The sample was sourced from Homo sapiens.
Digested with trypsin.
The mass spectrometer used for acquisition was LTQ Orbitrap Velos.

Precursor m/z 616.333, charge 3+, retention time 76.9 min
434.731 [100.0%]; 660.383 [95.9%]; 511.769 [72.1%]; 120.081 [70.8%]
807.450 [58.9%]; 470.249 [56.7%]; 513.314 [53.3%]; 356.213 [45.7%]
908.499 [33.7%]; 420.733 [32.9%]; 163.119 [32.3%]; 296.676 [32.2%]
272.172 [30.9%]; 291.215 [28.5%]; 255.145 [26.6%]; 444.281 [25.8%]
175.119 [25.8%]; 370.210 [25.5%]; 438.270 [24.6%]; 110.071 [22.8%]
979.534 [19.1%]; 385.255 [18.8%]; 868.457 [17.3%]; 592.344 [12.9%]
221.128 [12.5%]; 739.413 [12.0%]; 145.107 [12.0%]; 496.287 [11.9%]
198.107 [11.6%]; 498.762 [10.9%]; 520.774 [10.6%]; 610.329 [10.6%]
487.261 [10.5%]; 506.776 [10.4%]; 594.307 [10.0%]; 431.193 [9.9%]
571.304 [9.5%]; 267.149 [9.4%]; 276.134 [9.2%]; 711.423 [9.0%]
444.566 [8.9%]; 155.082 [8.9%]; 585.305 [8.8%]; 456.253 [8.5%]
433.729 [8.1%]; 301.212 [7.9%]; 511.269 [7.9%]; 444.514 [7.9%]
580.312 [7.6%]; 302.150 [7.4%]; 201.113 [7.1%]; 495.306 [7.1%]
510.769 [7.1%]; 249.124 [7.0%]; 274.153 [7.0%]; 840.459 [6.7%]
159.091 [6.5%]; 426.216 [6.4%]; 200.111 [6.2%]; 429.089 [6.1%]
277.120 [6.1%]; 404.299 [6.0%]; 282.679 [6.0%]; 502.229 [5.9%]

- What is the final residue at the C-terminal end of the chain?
  Arginine [R].

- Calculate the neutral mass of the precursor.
  1845.977 Da. Working: subtract the proton mass 1.00728 from the m/z, then multiply by 3.

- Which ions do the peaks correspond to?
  [(110.071, "imm. H"), (120.081, "imm. F"), (155.082, "internal PG"), (175.119, "y1"), (221.128, "internal TF-CO"), (249.124, "internal TF"), (255.145, "y2-NH3"), (272.172, "y2"), (276.134, "internal FQ"), (277.120, "internal FE"), (296.676, "b4++"), (301.212, "b1"), (302.150, "internal PGF"), (370.210, "b5++"), (385.255, "y3"), (426.216, "b6-NH3++"), (431.193, "internal PGFE"), (434.731, "b6++"), (438.270, "b2"), (470.249, "b7++"), (495.306, "y4-H2O"), (496.287, "y4-NH3"), (502.229, "internal PGFEA"), (511.769, "b8-H2O++"), (513.314, "y4"), (520.774, "b8++"), (585.305, "b9-H2O++"), (592.344, "b4"), (594.307, "b9++"), (610.329, "prec-H2O+++"), (660.383, "y5"), (739.413, "b5"), (807.450, "y6"), (840.459, "a6"), (868.457, "b6"), (908.499, "y7"), (979.534, "y8")]

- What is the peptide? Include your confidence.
  (itraq4)-RHPGFEATFFQLPR
Confidence in the match: high, 99%

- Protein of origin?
  Suppressor of tumorigenicity 14 protein (ST14, Q9Y5Y6), residues 323 to 336.

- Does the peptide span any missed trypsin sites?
  Cleavage was missed after R1, for a total of 1.

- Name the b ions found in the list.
  b1, b2, b4, b5, b6, b7, b8 and b9.

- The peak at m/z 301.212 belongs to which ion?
  The signal at m/z 301.212 is annotated b1: the first residue (R), charge 1+.